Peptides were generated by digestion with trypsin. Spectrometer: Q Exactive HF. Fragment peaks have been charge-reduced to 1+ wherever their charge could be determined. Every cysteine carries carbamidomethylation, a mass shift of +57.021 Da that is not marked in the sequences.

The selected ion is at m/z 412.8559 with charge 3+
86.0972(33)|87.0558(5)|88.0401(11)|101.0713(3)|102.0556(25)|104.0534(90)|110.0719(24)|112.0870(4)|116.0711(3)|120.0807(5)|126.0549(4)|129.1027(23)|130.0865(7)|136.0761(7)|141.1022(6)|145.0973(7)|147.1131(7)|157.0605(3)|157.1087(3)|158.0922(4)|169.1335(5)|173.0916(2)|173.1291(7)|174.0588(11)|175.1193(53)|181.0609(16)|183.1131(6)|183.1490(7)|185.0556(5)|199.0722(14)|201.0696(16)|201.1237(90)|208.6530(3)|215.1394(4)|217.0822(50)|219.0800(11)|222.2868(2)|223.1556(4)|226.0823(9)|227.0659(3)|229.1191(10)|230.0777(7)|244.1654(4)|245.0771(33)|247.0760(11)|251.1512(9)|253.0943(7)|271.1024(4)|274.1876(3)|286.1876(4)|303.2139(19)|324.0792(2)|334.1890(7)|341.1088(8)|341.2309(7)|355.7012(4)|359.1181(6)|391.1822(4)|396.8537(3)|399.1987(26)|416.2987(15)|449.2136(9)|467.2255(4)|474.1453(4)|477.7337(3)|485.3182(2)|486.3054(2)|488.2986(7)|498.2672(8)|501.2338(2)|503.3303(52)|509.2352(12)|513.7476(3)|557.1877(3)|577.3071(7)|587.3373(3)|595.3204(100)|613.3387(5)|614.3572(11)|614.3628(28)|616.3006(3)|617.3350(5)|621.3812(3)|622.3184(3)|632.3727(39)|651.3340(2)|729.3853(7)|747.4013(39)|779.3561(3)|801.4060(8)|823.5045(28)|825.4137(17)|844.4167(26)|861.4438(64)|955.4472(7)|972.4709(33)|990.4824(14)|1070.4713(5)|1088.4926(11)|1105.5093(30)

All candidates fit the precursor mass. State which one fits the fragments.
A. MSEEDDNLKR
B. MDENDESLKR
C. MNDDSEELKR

MDENDESLKR, choice B. Matched b and y ion counts: 6 for A, 11 for B and 5 for C.

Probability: 99%
Labelled peaks:
* 86.0972 = imm. L/I
* 87.0558 = imm. N
* 88.0401 = imm. D
* 102.0556 = imm. E
* 104.0534 = imm. M
* 112.0870 = imm. R-NH3
* 157.1087 = y1-H2O
* 158.0922 = y1-NH3
* 173.1291 = int SL-CO
* 175.1193 = y1
* 183.1131 = int SL-H2O
* 199.0722 = int ES-H2O
* 201.1237 = int SL
* 208.6530 = y3++
* 217.0822 = int ES
* 219.0800 = a2
* 227.0659 = int DE-H2O
* 230.0777 = int ND
* 245.0771 = int DE
* 247.0760 = b2
* 286.1876 = y2-NH3
* 303.2139 = y2
* 341.1088 = int DEN-H2O
* 359.1181 = int DEN
* 416.2987 = y3
* 474.1453 = int DEND
* 485.3182 = y4-H2O
* 486.3054 = y4-NH3
* 503.3303 = y4
* 614.3628 = y5-H2O
* 632.3727 = y5
* 729.3853 = y6-H2O
* 747.4013 = y6
* 844.4167 = y7-NH3
* 861.4438 = y7
* 972.4709 = y8-H2O
* 990.4824 = y8
* 1088.4926 = y9-NH3
* 1105.5093 = y9